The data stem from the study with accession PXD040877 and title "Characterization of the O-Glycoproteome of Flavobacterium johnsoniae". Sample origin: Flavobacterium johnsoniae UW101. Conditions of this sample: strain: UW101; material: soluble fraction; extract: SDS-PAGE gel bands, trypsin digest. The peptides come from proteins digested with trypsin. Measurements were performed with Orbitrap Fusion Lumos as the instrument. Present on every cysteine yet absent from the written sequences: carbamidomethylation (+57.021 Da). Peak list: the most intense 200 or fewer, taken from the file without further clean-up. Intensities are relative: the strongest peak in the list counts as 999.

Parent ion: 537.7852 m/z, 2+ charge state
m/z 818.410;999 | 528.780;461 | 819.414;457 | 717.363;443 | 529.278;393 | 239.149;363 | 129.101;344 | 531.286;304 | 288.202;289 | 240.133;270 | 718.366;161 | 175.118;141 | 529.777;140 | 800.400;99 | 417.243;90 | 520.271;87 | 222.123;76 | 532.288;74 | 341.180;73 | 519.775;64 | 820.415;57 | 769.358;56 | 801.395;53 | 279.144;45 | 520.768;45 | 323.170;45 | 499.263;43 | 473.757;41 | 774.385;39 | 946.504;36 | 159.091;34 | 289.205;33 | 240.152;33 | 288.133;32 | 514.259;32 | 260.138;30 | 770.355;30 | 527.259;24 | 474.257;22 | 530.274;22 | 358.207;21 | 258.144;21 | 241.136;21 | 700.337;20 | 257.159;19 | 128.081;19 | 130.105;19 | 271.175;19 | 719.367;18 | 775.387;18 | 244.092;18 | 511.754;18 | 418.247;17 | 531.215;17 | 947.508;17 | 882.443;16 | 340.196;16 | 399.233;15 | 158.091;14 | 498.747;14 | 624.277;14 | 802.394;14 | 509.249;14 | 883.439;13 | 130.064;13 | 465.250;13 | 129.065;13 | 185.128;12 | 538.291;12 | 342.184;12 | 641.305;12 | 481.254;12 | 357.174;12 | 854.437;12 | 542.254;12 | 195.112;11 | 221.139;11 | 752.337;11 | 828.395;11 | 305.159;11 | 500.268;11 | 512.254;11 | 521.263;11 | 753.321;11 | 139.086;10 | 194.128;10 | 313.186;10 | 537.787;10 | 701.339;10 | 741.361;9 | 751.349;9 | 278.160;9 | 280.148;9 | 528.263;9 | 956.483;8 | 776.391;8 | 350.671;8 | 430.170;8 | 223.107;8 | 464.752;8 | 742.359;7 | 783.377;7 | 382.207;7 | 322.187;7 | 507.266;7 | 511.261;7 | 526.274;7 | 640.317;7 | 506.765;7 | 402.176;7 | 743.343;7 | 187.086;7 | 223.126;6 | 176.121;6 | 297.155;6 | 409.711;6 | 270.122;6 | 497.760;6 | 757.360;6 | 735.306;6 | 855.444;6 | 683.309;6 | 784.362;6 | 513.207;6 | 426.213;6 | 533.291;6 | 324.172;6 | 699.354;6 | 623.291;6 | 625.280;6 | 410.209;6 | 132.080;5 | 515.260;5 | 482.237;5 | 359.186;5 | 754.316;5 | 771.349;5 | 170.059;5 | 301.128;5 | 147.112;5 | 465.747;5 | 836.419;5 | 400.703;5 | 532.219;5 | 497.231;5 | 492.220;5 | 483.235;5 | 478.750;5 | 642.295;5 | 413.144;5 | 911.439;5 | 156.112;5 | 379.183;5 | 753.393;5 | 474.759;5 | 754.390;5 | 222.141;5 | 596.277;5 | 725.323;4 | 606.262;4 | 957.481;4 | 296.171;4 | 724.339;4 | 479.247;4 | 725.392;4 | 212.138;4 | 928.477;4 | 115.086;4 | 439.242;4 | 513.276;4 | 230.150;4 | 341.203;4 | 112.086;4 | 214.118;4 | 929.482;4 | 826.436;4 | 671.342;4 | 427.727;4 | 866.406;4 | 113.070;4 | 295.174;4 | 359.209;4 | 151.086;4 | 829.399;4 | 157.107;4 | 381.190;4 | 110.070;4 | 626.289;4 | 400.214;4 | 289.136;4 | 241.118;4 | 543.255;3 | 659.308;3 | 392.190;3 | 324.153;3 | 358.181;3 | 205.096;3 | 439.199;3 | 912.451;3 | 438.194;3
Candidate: QKTWNEIR (prob. 99%)
Modified residues: none
Chemical formula: C47H75N15O14
Monoisotopic mass: 1073.5618 Da
Precursor mass error: -5.5 ppm
Protein: Cytokinin riboside 5'-monophosphate phosphoribohydrolase (Fjoh_4510, A5FBB5)
Taxon: Flavobacterium johnsoniae
Residues whose order the peaks leave open: none
What each peak is:
m/z 818.410: y6
m/z 528.780: prec-H2O(2+)
m/z 819.414: y6 isotope
m/z 717.363: y5
m/z 529.278: prec-H2O(2+) isotope
m/z 239.149: b2-H2O
m/z 531.286: y4
m/z 288.202: y2
m/z 240.133: b2-NH3
m/z 718.366: y5 isotope
m/z 175.118: y1
m/z 529.777: prec-H2O(2+) 2nd isotope
m/z 800.400: y6-H2O
m/z 417.243: y3
m/z 532.288: y4 isotope
m/z 341.180: b3-NH3
m/z 820.415: y6 2nd isotope
m/z 769.358: b6-H2O
m/z 473.757: y7(2+)
m/z 946.504: y7
m/z 159.091: immonium W
m/z 289.205: y2 isotope
m/z 240.152: b2-H2O isotope
m/z 288.133: int. TW
m/z 514.259: y4-NH3
m/z 260.138: int. TW-CO
m/z 770.355: b6-H2O isotope
m/z 527.259: b4-NH3
m/z 474.257: y7(2+) isotope
m/z 530.274: prec-H2O(2+) 3rd isotope
m/z 358.207: b3
m/z 241.136: b2-NH3 isotope
m/z 700.337: y5-NH3
m/z 257.159: b2
m/z 271.175: y2-NH3
m/z 719.367: y5 2nd isotope
m/z 244.092: int. NE
m/z 418.247: y3 isotope
m/z 531.215: int. TWNE
m/z 947.508: y7 isotope
m/z 882.443: b7-H2O
m/z 340.196: b3-H2O
m/z 399.233: y3-H2O
m/z 158.091: y1-NH3
m/z 883.439: b7-H2O isotope
m/z 538.291: prec(2+) isotope
m/z 342.184: b3-NH3 isotope
m/z 641.305: b5-NH3
m/z 357.174: int. NEI
m/z 537.787: prec(2+)
m/z 701.339: y5-NH3 isotope
m/z 528.263: b4-NH3 isotope
m/z 350.671: y5-NH3(2+)
m/z 430.170: int. WNE
m/z 464.752: y7-H2O(2+)
m/z 526.274: b4-H2O
m/z 640.317: b5-H2O
m/z 402.176: int. TWN
m/z 176.121: y1 isotope
m/z 409.711: y6(2+)
m/z 270.122: int. TW-H2O
m/z 533.291: y4 2nd isotope
m/z 699.354: y5-H2O
m/z 410.209: y6(2+) isotope
m/z 515.260: y4-NH3 isotope
m/z 359.186: y5(2+)
m/z 301.128: int. WN
m/z 400.703: y6-H2O(2+)
m/z 532.219: int. TWNE isotope
m/z 474.759: y7(2+) 2nd isotope
m/z 212.138: int. KT-H2O
m/z 513.276: y4-H2O
m/z 230.150: int. KT
m/z 341.203: b3-H2O isotope
m/z 112.086: immonium R-NH3
m/z 359.209: b3 isotope
m/z 157.107: y1-H2O
m/z 400.214: y3-NH3
m/z 289.136: int. TW isotope
m/z 543.255: int. WNEI
m/z 358.181: int. NEI isotope